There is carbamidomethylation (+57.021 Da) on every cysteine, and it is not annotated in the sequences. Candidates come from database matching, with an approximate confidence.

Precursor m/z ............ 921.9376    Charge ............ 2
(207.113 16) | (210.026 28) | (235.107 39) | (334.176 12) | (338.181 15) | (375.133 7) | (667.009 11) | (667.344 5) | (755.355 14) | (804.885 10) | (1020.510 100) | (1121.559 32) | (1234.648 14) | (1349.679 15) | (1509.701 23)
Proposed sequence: AYVCDLTPEQAKEYR, probability 0.99
Modified residues: only the fixed ones | Chemical formula: C80H123N21O27S | Monoisotopic mass: 1841.8618 Da | Error: -0.6 ppm | Cleavages seen: 7 of 14 | Organism: Pseudomonas putida | Precursor neutral mass: 1841.861 Da
Matched peaks:
- y2, 338.181
- y8, 1020.510
- y9, 1121.559
- y10, 1234.648
- y11, 1349.679
- y12, 1509.701
- y12++, 755.355
- y13++, 804.885
- b2, 235.107
- b3, 334.176
- a2, 207.113
- int VCD, 375.133

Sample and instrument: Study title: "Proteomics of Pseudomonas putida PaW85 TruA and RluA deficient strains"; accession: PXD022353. The sample was obtained from Pseudomonas putida KT2440. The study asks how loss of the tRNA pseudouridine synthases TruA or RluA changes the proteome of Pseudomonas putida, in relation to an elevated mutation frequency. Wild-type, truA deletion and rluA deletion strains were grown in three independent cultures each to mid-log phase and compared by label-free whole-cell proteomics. Protein digestion was performed with trypsin. Recorded on LTQ Orbitrap XL.